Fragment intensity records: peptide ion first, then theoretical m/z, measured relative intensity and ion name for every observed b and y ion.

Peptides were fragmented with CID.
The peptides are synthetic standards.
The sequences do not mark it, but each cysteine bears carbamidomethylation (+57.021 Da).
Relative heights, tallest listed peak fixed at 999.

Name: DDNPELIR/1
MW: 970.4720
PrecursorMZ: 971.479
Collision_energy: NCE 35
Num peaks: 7
401.2871 50 y3
571.1995 10 b5
627.3824 80 y5
684.2835 20 b6
741.4254 999 y6
797.3676 30 b7
856.4523 360 y7

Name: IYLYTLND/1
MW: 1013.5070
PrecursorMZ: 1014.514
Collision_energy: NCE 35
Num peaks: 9
390.2387 70 b3
462.2195 120 y4
553.3021 110 b4
625.2828 170 y5
654.3497 370 b5
738.3668 260 y6
767.4338 999 b6
881.4767 440 b7
901.4302 20 y7

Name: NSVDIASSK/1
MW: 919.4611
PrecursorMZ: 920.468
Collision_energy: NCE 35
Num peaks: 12
301.1506 30 b3
321.1768 340 y3
392.2140 759 y4
416.1776 240 b4
505.2980 999 y5
529.2617 240 b5
600.2988 240 b6
620.3250 659 y6
687.3308 230 b7
719.3934 170 y7
774.3629 180 b8
806.4254 130 y8

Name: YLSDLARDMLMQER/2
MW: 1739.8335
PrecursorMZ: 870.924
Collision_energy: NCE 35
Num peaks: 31
277.1547 10 b2
304.1616 10 y2
364.1867 10 b3
432.2201 30 y3
461.7097 20 y7++
479.2137 20 b4
533.2553 10 b9++
539.7603 20 y8++
563.2606 60 y4
575.2788 40 y9++
589.7974 30 b10++
592.2977 20 b5
631.8209 999 y10++
655.3176 20 b11++
663.3348 20 b6
676.3447 70 y5
689.3343 250 y11++
719.3469 20 b12++
732.8503 60 y12++
783.8682 20 b13++
789.3923 70 y13++
807.3851 490 y6
819.4359 90 b7
922.4121 170 y7
934.4629 400 b8
1065.5034 60 b9
1149.5503 30 y9
1178.5874 130 b10
1309.6279 120 b11
1437.6865 50 b12
1566.7291 190 b13

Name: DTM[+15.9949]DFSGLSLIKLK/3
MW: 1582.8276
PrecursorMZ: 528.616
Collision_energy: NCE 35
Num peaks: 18
217.0819 60 b2
260.1969 10 y2
307.7336 10 y5++
351.2496 40 y6++
364.1173 20 b3
388.2918 20 y3
407.7917 10 y7++
436.3024 100 y8++
479.1442 20 b4
479.8184 130 y9++
501.3759 210 y4
553.3526 80 y10++
610.8661 819 y11++
614.4600 30 y5
684.3838 999 y12++
701.4920 60 y6
734.9077 20 y13++
770.2662 10 b7

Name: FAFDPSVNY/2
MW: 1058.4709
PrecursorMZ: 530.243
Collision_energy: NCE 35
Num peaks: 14
182.0812 484 y1
219.1128 172 b2
296.1241 484 y2
366.1812 78 b3
395.1925 47 y3
481.2082 687 b4
482.2245 203 y4
578.2609 62 b5
579.2773 702 y5
665.2930 78 b6
694.3043 94 y6
764.3614 999 b7
841.3727 62 y7
878.4043 843 b8

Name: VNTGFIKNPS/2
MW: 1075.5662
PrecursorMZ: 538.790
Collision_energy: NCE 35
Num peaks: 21
203.1026 612 y2
214.1186 290 b2
315.1663 193 b3
317.1456 226 y3
353.2001 64 y6++
372.1878 161 b4
381.7109 64 y7++
432.2347 226 y8++
437.7427 161 b8++
445.2405 870 y4
486.2691 387 b9++
489.2562 451 y9++
519.2562 516 b5
558.3246 838 y5
632.3402 387 b6
705.3930 580 y6
760.4352 193 b7
762.4145 548 y7
863.4622 806 y8
874.4781 999 b8
977.5051 64 y9

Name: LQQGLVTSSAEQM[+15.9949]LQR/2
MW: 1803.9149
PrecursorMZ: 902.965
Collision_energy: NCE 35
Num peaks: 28
303.1775 30 y2
370.2085 40 b3
416.2616 70 y3
427.2299 10 b4
540.3140 60 b5
563.2970 140 y4
639.3824 170 b6
691.3556 190 y5
740.4301 90 b7
782.3934 350 y14++
820.3982 230 y6
827.4622 90 b8
846.4227 20 y15++
891.4353 220 y7
914.4942 40 b9
978.4673 350 y8
985.5313 50 b10
1065.4994 400 y9
1114.5739 110 b11
1166.5470 999 y10
1242.6324 60 b12
1265.6155 460 y11
1378.6995 50 y12
1389.6678 80 b13
1435.7209 150 y13
1502.7520 50 b14
1563.7795 70 y14
1630.8105 120 b15

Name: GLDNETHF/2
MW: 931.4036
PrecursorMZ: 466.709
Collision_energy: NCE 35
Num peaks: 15
166.0863 70 y1
171.1128 240 b2
286.1397 130 b3
303.1452 130 y2
381.6563 110 y6++
384.1696 30 b7++
400.1827 160 b4
404.1928 320 y3
438.1983 80 y7++
529.2253 110 b5
533.2354 110 y4
630.2729 40 b6
647.2784 240 y5
762.3053 999 y6
767.3318 60 b7

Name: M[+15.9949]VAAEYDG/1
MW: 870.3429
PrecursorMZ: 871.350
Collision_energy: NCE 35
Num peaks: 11
247.1111 10 b2
318.1482 100 b3
354.1296 80 y3
389.1853 120 b4
483.1722 30 y4
518.2279 470 b5
554.2093 120 y5
625.2464 210 y6
681.2913 749 b6
724.3148 10 y7
796.3182 999 b7

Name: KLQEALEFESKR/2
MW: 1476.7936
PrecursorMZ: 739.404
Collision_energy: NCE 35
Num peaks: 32
242.1863 132 b2
303.2139 44 y2
342.2080 22 b6++
370.2449 77 b3
390.2459 307 y3
398.2034 22 y6++
406.7292 33 b7++
454.7455 55 y7++
480.2635 22 b8++
490.2640 44 y8++
499.2875 99 b4
519.2885 198 y4
544.7848 22 b9++
554.7853 110 y9++
570.3246 165 b5
588.3008 33 b10++
618.8146 472 y10++
652.3483 44 b11++
666.3569 955 y5
675.3566 999 y11++
683.4086 505 b6
795.3995 900 y6
812.4512 285 b7
908.4836 922 y7
959.5197 99 b8
979.5208 944 y8
1088.5623 274 b9
1108.5634 746 y9
1175.5942 55 b10
1236.6219 593 y10
1303.6892 340 b11
1349.7059 318 y11

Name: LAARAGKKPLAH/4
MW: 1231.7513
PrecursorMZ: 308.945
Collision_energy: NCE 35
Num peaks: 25
156.0768 100 y1
206.6370 20 b4++
219.1290 200 y4++
227.1139 50 y2
242.1555 30 b5++
250.8255 100 y7+++
266.1766 30 b8+++
270.6663 220 b6++
274.5046 569 y8+++
283.1765 40 y5++
298.5275 340 b9+++
326.5383 60 y9+++
340.1979 30 y3
347.2239 50 y6++
350.2173 40 y10+++
373.8964 80 y11+++
375.7347 839 y7++
398.7612 100 b8++
411.2532 999 y8++
412.2667 569 b4
437.2507 90 y4
447.2876 350 b9++
483.3038 30 b5
539.3482 10 b11++
565.3456 50 y5

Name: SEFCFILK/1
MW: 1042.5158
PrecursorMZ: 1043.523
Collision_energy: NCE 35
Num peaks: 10
364.1503 260 b3
373.2809 140 y3
520.3494 230 y4
524.1810 200 b4
671.2494 589 b5
680.3800 250 y5
784.3334 609 b6
827.4484 999 y6
897.4175 220 b7
956.4910 30 y7

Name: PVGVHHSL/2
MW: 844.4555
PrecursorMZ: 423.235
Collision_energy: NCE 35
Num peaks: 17
132.1019 30 y1
197.1284 300 b2
219.1339 140 y2
254.1499 60 b3
314.1717 110 b6++
325.1745 140 y6++
353.2183 90 b4
356.1928 170 y3
357.6877 470 b7++
374.7086 100 y7++
490.2773 190 b5
493.2518 160 y4
592.3202 30 y5
627.3362 190 b6
649.3416 999 y6
714.3682 60 b7
748.4100 110 y7